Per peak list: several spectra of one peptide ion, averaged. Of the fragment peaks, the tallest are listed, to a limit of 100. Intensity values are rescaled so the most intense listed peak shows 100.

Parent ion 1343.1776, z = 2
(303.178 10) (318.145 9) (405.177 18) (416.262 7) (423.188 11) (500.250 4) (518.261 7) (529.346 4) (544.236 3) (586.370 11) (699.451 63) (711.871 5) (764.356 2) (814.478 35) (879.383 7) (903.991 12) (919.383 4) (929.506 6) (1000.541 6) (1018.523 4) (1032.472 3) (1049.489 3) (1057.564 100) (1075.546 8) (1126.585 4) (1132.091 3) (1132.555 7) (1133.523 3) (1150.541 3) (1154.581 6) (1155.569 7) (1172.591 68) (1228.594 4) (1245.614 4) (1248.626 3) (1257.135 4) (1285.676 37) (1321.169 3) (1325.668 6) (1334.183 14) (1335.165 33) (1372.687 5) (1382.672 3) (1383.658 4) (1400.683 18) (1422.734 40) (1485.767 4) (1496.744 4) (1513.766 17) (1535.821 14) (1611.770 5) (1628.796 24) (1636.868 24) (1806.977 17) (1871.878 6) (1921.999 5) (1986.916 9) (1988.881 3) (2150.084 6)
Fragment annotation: 303.178 is y2 +QR | 416.262 is y3 +I | 529.346 is y4 +L | 586.370 is y5 +G | 699.451 is y6 +L | 814.478 is y7 +D | 929.506 is y8 +D | 1000.541 is y9 +A | 1057.564 is y10 +G | 1172.591 is y11 +N[Deamidated] | 1285.676 is y12 +L | 1422.734 is y13 +H | 711.871 is y13++ | 1535.821 is y14 +L | 1636.868 is y15 +T | 1806.977 is y17 +GI | 903.991 is y17++ | 1921.999 is y18 +D | 1018.523 is y19++ +N | 2150.084 is y20 +N | 1075.546 is y20++ | 1132.091 is y21++ +I | 1257.135 is y23++ +YS | 423.188 is b4 | 764.356 is b7 +INN | 879.383 is b8 +D | 1049.489 is b10 +GI | 1150.541 is b11 +T | 1400.683 is b13 +LH | 1513.766 is b14 +L | 1628.796 is b15 +N[Deamidated] | 1871.878 is b18 +GAD | 1986.916 is b19 +D | 1154.581 is y11-H2O | 1155.569 is y11-NH3 | 1248.626 is y23-NH3++ | 318.145 is b3-H2O | 405.177 is b4-H2O | 518.261 is b5-H2O | 919.383 is b9-NH3 | 1032.472 is b10-NH3 | 1245.614 is b12-H2O | 1382.672 is b13-H2O | 1383.658 is b13-NH3 | 1496.744 is b14-NH3 | 1611.770 is b15-NH3 | 1372.687 is a13 | 1485.767 is a14 | 1334.183 is precursor-H2O++
Ranked matches: {"ATYSINNDGITLHLN[Deamidated]GADDLGLIQR": "firm, 99%"}
Modifications: deamidation on N15
Chemical formula: C115H185N33O41
Explained intensity: 91%
Bonds covered: 20 of 24
Protein: Peptidase B (pepB, P37095)
Residues: 22-46
Species: Escherichia coli
Residues the ladder does not order: A1-T2, Y3-S4, G9-I10, Q24-R25

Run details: The sample is from Escherichia coli. Dissociation method: HCD.